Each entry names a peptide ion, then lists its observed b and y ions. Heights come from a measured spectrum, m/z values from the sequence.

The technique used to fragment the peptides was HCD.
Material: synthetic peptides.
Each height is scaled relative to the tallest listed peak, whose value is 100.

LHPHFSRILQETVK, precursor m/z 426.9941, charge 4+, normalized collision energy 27
147.113 20 y1
243.135 11 b4++
246.181 5 y2
251.150 44 b2
347.229 6 y3
407.571 2 y10+++
410.568 6 b10+++
453.258 24 y11+++
453.582 16 b11+++
476.271 4 y4
485.262 6 b4
485.609 100 y12+++
487.265 2 b12+++
531.295 35 y13+++
537.319 20 y9++
551.319 2 b9++
604.330 2 y5
610.854 48 y10++
615.349 2 b10++
679.383 31 y11++
679.870 35 b11++
727.909 17 y12++
730.394 8 b12++

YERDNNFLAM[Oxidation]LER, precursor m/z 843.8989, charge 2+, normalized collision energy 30
175.119 100 y1
293.113 8 b2
304.162 8 y2
417.246 6 y3
449.214 10 b3
526.743 6 b8++
564.241 29 b4
635.318 8 y5
678.284 6 b5
697.846 43 y11++
792.327 8 b6
895.471 9 y7
939.396 8 b7
1052.480 24 b8
1123.517 35 b9
1123.556 35 y9
1238.583 7 y10
1270.552 7 b10
1512.679 18 b12

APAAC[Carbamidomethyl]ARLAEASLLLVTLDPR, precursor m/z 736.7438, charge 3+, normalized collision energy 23
169.097 5 b2
175.119 4 y1
240.134 5 b3
272.172 64 y2
311.171 4 b4
387.199 23 y3
407.245 2 y7++
463.787 3 y8++
500.283 30 y4
506.256 8 b10++
541.774 8 b11++
585.290 26 b12++
601.330 72 y5
641.832 43 b13++
698.374 100 b14++
699.404 3 y13++
700.399 88 y6
754.916 73 b15++
804.451 33 b16++
811.424 2 b8
813.483 59 y7
854.974 20 b17++
869.515 3 y16++
926.567 27 y8
949.530 5 y17++
969.030 15 b19++
985.049 5 y18++
1011.504 6 b10
1020.567 11 y19++
1039.651 3 y9
1082.541 4 b11
1169.573 3 b12
1197.720 2 y11
1282.657 9 b13
1395.741 6 b14

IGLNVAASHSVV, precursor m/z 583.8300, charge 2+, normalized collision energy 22
118.086 8 y1
171.113 9 b2
217.155 5 y2
284.197 12 b3
304.187 2 y3
398.240 15 b4
432.240 3 b9++
441.246 6 y4
442.235 1 y9++
475.756 31 b10++
497.308 30 b5
498.777 12 y10++
525.291 100 b11++
527.288 1 y11++
528.278 15 y5
568.345 11 b6
599.315 26 y6
639.382 4 b7
670.352 71 y7
726.414 1 b8
769.420 16 y8
863.473 3 b9
883.463 24 y9
950.505 7 b10
996.547 5 y10
1049.574 7 b11
1053.569 13 y11

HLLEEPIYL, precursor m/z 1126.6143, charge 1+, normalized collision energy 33
251.150 100 b2
295.165 12 y2
364.234 29 b3
493.277 46 b4
505.302 10 y4
622.320 69 b5
719.372 7 b6
832.456 12 b7
995.520 9 b8

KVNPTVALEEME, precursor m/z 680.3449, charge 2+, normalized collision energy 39
148.060 100 y1
279.101 37 y2
342.214 10 b3
355.713 5 b7++
540.314 4 b5
639.382 17 b6
710.420 28 b7
823.504 14 b8
952.546 12 b9
1081.589 8 b10

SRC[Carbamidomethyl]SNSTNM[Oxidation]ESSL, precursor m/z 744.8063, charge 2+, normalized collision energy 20
219.134 43 y2
306.166 38 y3
435.209 20 y4
592.227 69 b10++
605.246 30 b5
635.743 100 b11++
679.259 61 b12++
692.278 20 b6
696.287 24 y6
793.326 25 b7
884.367 19 y8
907.369 24 b8
1054.404 40 b9
1183.447 44 b10

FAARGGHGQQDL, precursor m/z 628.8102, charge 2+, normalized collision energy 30
132.102 6 y1
219.113 4 b2
247.129 3 y2
375.187 7 y3
377.691 5 b8++
441.720 33 b9++
446.251 6 b4
505.749 46 b10++
519.757 5 y10++
560.294 7 b6
563.263 100 b11++
697.353 33 b7
754.374 13 b8
811.369 5 y8
882.433 25 b9
1038.508 4 y10

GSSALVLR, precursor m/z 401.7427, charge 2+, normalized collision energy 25
145.061 15 b2
175.119 10 y1
232.093 3 b3
250.681 10 y4++
286.200 1 y5++
288.203 22 y2
303.130 6 b4
329.716 4 y6++
373.232 3 y7++
387.271 70 y3
416.214 3 b5
500.355 100 y4
515.282 1 b6
571.393 47 y5
658.425 61 y6
745.457 1 y7

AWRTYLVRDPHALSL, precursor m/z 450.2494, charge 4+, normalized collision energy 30
110.071 16 immonium H
132.102 22 y1
207.616 1 b3++
219.134 15 y2
258.124 2 b2
387.877 1 b9+++
396.214 1 b6++
414.225 1 b3
465.914 51 b11+++
489.593 19 b12+++
504.285 2 y9++
514.291 3 y13+++
515.273 2 b4
523.798 2 b8++
527.288 4 b13+++
556.299 8 b14+++
560.827 2 y10++
576.318 4 y14+++
581.312 100 b9++
629.838 30 b10++
637.367 3 y6
678.336 2 b5
698.368 34 b11++
733.886 17 b12++
790.428 1 b13++
791.420 1 b6

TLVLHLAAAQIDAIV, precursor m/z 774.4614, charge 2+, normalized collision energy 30
118.086 17 y1
215.139 57 b2
231.170 33 y2
314.207 13 b3
445.777 18 b9++
509.806 63 b10++
564.350 19 b5
566.348 12 b11++
623.861 56 b12++
659.380 18 b13++
677.434 16 b6
748.472 41 b7
819.509 53 b8
890.546 72 b9
1018.604 100 b10
1131.688 12 b11
1246.715 14 b12
1317.753 49 b13

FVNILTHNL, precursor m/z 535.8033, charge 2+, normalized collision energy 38
132.102 4 y1
246.145 15 y2
247.144 60 b2
361.187 49 b3
383.204 100 y3
474.271 3 b4
484.251 53 y4
597.336 35 y5
710.420 10 y6
824.462 21 y7
825.462 9 b7
923.531 3 y8